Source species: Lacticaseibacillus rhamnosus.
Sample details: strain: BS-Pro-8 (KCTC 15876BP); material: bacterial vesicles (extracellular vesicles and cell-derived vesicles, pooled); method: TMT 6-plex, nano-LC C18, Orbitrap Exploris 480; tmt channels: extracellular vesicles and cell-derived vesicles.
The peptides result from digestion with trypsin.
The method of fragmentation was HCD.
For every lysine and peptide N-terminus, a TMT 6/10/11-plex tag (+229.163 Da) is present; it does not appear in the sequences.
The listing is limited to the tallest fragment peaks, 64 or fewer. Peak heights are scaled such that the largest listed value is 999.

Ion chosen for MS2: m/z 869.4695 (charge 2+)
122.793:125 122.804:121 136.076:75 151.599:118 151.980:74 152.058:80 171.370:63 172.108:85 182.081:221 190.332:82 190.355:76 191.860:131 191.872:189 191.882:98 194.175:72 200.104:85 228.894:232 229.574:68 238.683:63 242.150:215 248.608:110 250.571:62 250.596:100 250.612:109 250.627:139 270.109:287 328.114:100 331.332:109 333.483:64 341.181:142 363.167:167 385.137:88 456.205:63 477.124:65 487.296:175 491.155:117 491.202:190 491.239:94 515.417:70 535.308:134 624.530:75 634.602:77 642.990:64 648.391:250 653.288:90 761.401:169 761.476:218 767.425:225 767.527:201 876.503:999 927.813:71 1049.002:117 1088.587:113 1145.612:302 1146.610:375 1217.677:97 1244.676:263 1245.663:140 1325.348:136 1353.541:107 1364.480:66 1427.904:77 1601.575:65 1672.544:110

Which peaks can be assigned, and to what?
182.081 -> y1 +Y | 535.308 -> b3 +GTF | 648.391 -> b4 +I | 761.476 -> b5 +I | 876.503 -> b6 +D | 1088.587 -> b8 +PD | 1145.612 -> b9 +G | 1244.676 -> b10 +V | 363.167 -> y3-18 | 270.109 -> PDG internal | 328.114 -> DPD internal | 385.137 -> DPDG internal | 136.076 -> immonium Y | 1146.610 -> b9 isotope

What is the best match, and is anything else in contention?
GTFIIDPDGVIQAY - confident

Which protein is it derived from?
Alkyl hydroperoxide reductase C (BWR10_11970, A0AAX0K104), residues 121 to 134; number of other genes with the same peptide: 1.